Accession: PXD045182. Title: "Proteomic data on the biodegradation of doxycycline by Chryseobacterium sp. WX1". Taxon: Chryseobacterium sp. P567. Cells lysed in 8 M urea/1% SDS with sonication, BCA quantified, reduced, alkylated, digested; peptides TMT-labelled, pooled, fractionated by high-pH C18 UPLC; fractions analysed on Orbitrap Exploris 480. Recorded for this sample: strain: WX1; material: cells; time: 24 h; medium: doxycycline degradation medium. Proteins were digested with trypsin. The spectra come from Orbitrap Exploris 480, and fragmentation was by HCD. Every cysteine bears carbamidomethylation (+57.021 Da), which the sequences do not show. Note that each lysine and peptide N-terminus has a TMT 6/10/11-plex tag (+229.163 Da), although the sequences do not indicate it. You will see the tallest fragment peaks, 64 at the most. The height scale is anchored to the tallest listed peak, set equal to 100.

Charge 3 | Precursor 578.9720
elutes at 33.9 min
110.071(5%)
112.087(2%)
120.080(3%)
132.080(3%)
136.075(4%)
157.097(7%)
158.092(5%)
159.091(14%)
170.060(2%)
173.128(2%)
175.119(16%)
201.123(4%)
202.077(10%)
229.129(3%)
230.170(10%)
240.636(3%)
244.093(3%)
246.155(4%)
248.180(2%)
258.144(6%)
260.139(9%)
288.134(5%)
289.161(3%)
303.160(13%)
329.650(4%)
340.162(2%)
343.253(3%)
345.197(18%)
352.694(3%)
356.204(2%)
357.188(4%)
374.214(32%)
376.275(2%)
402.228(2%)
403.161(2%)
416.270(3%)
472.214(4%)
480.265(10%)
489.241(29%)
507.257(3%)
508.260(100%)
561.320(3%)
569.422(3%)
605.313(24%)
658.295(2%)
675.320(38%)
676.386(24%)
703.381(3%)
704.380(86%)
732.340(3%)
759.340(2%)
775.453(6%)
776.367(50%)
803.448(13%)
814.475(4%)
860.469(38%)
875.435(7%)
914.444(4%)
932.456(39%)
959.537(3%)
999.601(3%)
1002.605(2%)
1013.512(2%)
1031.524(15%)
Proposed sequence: DYPVVGVTWDQAR
Reliability: 99%
Close rivals: nothing close
PTMs: only the fixed ones
Molecular formula: C76[13C]4H120N19[15N]O23
Calculated monoisotopic mass: 1733.8940 Da
Precursor error: +0.1 ppm
Share of listed intensity explained: 89%
Backbone bonds with an ion: 12 of 12
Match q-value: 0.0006
Fragment assignments:
ion	m/z
imm R-NH3	112.087
imm Y	136.075
int(VG)	157.097
y(1)-NH3	158.092
imm W	159.091
int(VT-CO)	173.128
y(1)	175.119
int(VT)	201.123
y(2)-NH3	229.129
intact tag	230.170
int(DQ)	244.093
y(2)	246.155
int(GVT)	258.144
int(TW-CO)	260.139
int(TW)	288.134
y(5)-NH3^2	329.650
b(1)	345.197
y(3)-H2O	356.204
y(3)-NH3	357.188
y(3)	374.214
int(TWD)	403.161
y(4)-NH3	472.214
a(2)	480.265
y(4)	489.241
y(9)-H2O^2	507.257
b(2)	508.260
b(3)	605.313
y(5)-NH3	658.295
y(5)	675.320
a(4)	676.386
b(4)	704.380
y(6)-NH3	759.340
a(5)	775.453
y(6)	776.367
b(5)	803.448
b(6)	860.469
y(7)	875.435
y(8)-H2O	914.444
y(8)	932.456
b(7)	959.537
y(9)-H2O	1013.512
y(9)	1031.524